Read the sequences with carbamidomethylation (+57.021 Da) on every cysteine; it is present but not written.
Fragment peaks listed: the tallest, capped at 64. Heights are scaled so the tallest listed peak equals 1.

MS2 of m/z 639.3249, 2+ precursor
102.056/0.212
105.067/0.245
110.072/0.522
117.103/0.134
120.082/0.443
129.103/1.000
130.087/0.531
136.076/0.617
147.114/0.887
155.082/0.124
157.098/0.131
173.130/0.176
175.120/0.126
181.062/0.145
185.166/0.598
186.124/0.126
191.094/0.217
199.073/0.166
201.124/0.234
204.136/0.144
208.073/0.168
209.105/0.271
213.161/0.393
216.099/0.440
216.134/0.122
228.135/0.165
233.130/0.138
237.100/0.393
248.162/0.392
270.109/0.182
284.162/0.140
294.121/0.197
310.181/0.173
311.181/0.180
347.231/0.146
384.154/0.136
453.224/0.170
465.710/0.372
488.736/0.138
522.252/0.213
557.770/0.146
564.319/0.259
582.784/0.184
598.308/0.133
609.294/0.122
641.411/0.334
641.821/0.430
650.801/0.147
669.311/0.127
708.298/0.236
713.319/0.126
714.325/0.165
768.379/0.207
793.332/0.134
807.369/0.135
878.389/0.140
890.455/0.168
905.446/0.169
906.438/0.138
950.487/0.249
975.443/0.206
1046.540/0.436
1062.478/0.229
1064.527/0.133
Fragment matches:
147.114,y1 +K
248.162,y2 +T
669.311,y5 +EYE
768.379,y6 +V
905.446,y7 +H
453.224,y7 2+
582.784,y10 2+ +STA
201.124,b2 +IS
129.103,y1-H2O
130.087,y1-NH3
522.252,y4-H2O
284.162,b3-H2O
173.130,a2
102.056,imm(E)
110.072,imm(H)
136.076,imm(Y)
Rank 1: ISTAHVEYETK (confidence 99%)
Molecular formula: C56H88N14O20 | Calculated mass: 1276.6299 Da | Error: +4.2 ppm | Share of listed intensity explained: 36% | Bonds covered: 7 of 10 | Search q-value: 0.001 | From protein: Elongation factor Tu (TUF1, Q5ABC3) | Position in protein: 87-97 | Protein's organism: Candida albicans | Precursor neutral mass: 1276.635 Da | Termini: one end was not made by the enzyme

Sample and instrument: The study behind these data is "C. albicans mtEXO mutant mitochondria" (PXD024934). Organism(s): Candida albicans. Isolated mitochondria; filter-aided sample preparation with trypsin digestion on 30 kDa spin filters; LC-MS/MS on an LTQ Orbitrap Elite. The sample: material: isolated mitochondria; extract: FASP trypsin digest. Protein cleavage by trypsin. Fragmentation by HCD; spectra measured on LTQ Orbitrap Elite.